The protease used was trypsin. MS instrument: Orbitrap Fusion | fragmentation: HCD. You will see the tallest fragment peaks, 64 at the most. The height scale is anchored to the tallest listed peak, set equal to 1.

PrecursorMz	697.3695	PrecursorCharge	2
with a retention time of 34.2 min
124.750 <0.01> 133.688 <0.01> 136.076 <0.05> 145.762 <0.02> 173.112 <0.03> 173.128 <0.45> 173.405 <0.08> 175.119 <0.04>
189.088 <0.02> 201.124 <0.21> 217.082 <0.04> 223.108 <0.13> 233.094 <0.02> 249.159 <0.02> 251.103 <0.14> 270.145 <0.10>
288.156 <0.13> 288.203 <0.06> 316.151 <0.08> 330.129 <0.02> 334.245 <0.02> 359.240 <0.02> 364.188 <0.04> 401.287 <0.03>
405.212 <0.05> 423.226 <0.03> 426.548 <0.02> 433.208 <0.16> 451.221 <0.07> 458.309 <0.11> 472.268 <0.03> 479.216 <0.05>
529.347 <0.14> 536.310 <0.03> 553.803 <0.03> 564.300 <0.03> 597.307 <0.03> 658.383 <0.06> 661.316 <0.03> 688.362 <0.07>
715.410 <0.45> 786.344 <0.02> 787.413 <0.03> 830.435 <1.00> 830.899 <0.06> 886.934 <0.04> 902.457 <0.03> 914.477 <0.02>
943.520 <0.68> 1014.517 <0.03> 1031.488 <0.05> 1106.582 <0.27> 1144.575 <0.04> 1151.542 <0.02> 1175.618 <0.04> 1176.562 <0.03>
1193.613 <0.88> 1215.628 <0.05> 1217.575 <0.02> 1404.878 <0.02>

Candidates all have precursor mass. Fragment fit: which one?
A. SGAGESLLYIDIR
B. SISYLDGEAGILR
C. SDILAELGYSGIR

Choice B, SISYLDGEAGILR. Number of matched b and y ions: 2 for A, 18 for B and 3 for C.

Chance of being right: 99%
Peak labels: 830.44 y8+, 1193.61 y11+, 943.52 y9+, 715.41 y7+, 173.13 a2+, 1106.58 y10+, 201.12 b2+, 433.21 b4-H2O+, 251.10 SY internal, 529.35 y5+, 288.16 b3+, 223.11 SY-CO internal, 458.31 y4+, 270.15 b3-H2O+, 688.36 parent-H2O++, 451.22 b4+, 288.20 y2+, 658.38 y6+, 136.08 imm Y, 479.22 SYLD internal, 364.19 ISY internal, 175.12 y1+, 1175.62 y11-H2O+, 472.27 y9++, 597.31 y11++, 423.23 a4+, 553.80 y10++, 536.31 a5+, 661.32 b6-H2O+, 401.29 y3+, 564.30 b5+, 233.09 SY-H2O internal